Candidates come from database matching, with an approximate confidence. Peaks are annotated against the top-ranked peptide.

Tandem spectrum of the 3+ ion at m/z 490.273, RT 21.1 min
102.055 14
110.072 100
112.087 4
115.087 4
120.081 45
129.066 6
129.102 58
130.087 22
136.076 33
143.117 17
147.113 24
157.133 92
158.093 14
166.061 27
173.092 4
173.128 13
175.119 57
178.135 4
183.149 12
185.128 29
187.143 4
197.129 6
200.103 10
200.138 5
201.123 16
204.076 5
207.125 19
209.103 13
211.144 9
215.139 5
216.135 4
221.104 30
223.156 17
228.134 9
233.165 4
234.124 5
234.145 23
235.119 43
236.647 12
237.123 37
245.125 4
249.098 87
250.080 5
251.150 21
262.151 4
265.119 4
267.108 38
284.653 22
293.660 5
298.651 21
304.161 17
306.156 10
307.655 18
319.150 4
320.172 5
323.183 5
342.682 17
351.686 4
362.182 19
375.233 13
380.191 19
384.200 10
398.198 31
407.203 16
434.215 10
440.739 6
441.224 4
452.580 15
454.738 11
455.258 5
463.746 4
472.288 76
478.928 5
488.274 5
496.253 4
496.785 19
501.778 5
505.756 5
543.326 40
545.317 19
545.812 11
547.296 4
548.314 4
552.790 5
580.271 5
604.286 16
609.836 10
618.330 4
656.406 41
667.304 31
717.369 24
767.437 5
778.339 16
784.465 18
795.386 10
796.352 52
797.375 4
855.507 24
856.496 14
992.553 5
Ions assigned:
a1: 102.055
Imm-H: 110.072
Imm-R-NH3: 112.087
int. LA-CO: 157.133
y1-NH3: 158.093
int. LS-CO: 173.128
y1: 175.119
int. IP-CO: 183.149
int. LA: 185.128
int. AQ: 200.103
int. LS: 201.123
int. PH-CO: 207.125
int. HA: 209.103
int. IP: 211.144
int. HI-CO: 223.156
y4-NH3++: 228.134
int. PH: 235.119
y4++: 236.647
y2-NH3: 245.125
b2-H2O: 249.098
int. HI: 251.150
y2: 262.151
b2: 267.108
b5-H2O++: 298.651
int. PHA: 306.156
b5++: 307.655
b3-H2O: 362.182
y3: 375.233
b3: 380.191
b7-H2O++: 398.198
b7++: 407.203
int. PHAQ: 434.215
b8-H2O++: 454.738
y4-NH3: 455.258
b8++: 463.746
y4: 472.288
y9-NH3++: 488.274
y9++: 496.785
y5: 543.326
y10++: 545.317
int. PHAQL: 547.296
int. PHAQLA: 618.330
y6: 656.406
y7-NH3: 767.437
y7: 784.465
b7-H2O: 795.386
y8: 855.507
y9: 992.553
Top hit: EHIPHAQLAPLSR
How sure: 0.99
Formula: C65H105N21O18
Precursor neutral mass: 1467.797 Da

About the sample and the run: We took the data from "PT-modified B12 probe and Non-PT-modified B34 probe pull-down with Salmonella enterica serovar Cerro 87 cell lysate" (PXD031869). Organism of origin: Salmonella enterica subsp. enterica serovar Cerro. Sample conditions: strain: Cerro 87; material: cell lysate pull-down; medium: LB; treatment: PT-modified DNA probe B12 pull-down. The digesting enzyme was trypsin. Run on Q Exactive.